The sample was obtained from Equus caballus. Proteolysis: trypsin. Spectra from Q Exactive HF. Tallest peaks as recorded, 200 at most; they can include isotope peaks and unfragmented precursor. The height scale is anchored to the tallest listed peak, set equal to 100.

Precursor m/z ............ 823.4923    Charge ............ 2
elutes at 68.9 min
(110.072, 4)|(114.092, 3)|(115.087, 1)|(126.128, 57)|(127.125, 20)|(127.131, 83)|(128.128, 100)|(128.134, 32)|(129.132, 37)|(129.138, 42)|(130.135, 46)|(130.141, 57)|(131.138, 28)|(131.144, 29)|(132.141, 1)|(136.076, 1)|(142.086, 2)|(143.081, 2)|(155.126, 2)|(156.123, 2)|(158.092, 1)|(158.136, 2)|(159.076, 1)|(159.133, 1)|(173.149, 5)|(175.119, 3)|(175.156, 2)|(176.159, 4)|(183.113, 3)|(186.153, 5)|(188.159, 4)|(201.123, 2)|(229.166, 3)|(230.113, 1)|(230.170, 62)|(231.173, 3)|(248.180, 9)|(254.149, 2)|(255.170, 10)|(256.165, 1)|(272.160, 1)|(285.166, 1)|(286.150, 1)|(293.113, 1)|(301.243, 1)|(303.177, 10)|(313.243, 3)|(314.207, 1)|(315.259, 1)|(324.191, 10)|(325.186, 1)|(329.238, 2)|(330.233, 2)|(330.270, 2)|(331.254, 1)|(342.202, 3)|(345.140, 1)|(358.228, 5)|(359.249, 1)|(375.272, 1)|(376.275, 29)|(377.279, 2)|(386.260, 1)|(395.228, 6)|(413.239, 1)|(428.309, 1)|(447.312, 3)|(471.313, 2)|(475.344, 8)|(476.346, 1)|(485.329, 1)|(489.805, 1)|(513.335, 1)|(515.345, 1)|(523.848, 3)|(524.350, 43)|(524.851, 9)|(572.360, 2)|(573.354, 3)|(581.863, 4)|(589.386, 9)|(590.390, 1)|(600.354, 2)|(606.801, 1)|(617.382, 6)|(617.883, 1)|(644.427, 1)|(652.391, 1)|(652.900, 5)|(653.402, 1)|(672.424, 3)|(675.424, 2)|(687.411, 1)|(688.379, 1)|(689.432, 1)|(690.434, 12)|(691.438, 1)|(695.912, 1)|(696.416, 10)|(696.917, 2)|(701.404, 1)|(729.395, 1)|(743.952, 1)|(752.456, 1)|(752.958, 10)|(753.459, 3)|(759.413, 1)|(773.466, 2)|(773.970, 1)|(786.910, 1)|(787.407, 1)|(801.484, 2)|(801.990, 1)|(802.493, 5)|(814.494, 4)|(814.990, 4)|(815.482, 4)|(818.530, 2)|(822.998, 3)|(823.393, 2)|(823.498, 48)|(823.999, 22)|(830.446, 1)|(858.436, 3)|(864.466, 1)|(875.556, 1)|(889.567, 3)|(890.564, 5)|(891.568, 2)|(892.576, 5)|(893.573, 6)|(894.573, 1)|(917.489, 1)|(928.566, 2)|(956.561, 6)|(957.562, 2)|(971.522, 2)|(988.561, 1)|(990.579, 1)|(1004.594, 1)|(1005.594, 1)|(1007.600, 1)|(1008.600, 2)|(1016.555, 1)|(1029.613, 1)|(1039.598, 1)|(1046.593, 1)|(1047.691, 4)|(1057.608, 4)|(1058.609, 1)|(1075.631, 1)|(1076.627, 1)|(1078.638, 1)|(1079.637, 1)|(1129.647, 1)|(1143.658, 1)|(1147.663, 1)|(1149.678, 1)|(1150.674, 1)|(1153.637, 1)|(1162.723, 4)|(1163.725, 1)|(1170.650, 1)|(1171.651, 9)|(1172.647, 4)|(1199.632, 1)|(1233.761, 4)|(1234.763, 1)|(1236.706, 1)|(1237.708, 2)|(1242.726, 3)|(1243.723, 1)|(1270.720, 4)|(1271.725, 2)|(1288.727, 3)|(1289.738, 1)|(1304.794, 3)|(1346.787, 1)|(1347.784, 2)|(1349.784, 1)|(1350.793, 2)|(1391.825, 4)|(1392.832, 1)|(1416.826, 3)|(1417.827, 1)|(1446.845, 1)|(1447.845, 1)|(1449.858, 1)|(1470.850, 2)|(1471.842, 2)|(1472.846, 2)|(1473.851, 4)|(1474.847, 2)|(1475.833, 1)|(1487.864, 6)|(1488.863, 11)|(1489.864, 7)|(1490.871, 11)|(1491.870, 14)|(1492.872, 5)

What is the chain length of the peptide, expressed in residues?
A total of 11 residues.

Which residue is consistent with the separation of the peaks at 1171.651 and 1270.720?
The peaks are 99.069 apart, matching valine (V) with residue mass 99.068.

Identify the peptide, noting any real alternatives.
1) [Acetyl]-VLSAADK[TMT6plex]TNVK[TMT6plex] (secure, 99%)

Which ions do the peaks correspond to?
ion	m/z
reporter	128.13
reporter	127.13
cleaved tag	230.17
reporter	130.14
reporter	126.13
p²⁺	823.50
reporter	130.14
y5²⁺	524.35
reporter	129.14
reporter	129.13
reporter	128.13
reporter	131.14
y1	376.28
reporter	131.14
p²⁺ isotope	824.00
reporter	127.13
y4	690.43
y9²⁺	696.42
b3-H2O	324.19
y10²⁺	752.96
b2	255.17
y3	589.39
b9	1171.65
y5²⁺ isotope	524.85
y2	475.34
b4-H2O	395.23
y7²⁺	617.38
b7	956.56
y8²⁺	652.90
y6²⁺	581.86
y5	1047.69
p-NH3²⁺	814.99
b10	1270.72
y9	1391.83
b8	1057.61
b9 isotope	1172.65
y6	1162.72
p-H2O²⁺	814.49
y7	1233.76
y10²⁺ isotope	753.46
b3	342.20
cleaved tag isotope	231.17
y6-NH3²⁺	573.35
internal-LS-H2O	183.11
y4-H2O	672.42
a1	114.09
y8	1304.79
a10	1242.73
internal-LSA-H2O	254.15
y9²⁺ isotope	696.92
y3-NH3	572.36
a7	928.57
y1 isotope	377.28
b1	142.09
internal-AA	143.08
b7 isotope	957.56
b10 isotope	1271.73
internal-LS	201.12
y7²⁺ isotope	617.88
y8²⁺ isotope	653.40
b4	413.24
internal-AA-CO	115.09
b8 isotope	1058.61
y4 isotope	691.44
internal-SA	159.08
y6 isotope	1163.73
a10 isotope	1243.72
y9 isotope	1392.83
internal-SAAD	345.14
y7 isotope	1234.76
internal-DK[TMT6plex]TN	688.38
y5-H2O²⁺	515.35
y3 isotope	590.39
b9-H2O	1153.64
reporter isotope	132.14
y10-H2O²⁺	743.95
y1-NH3	359.25
a8	1029.61
a9	1143.66
y9-H2O²⁺	687.41
a3	314.21
internal-SAA	230.11
y2 isotope	476.35
b8-H2O	1039.60
internal-LSA	272.16

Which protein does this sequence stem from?
Hemoglobin subunit alpha (HBA, P01958), residues 2 to 12; the same sequence is also encoded elsewhere (other genes: 2).

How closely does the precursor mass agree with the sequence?
Using the theoretical m/z of 823.4981, one obtains an error of -7.0 ppm.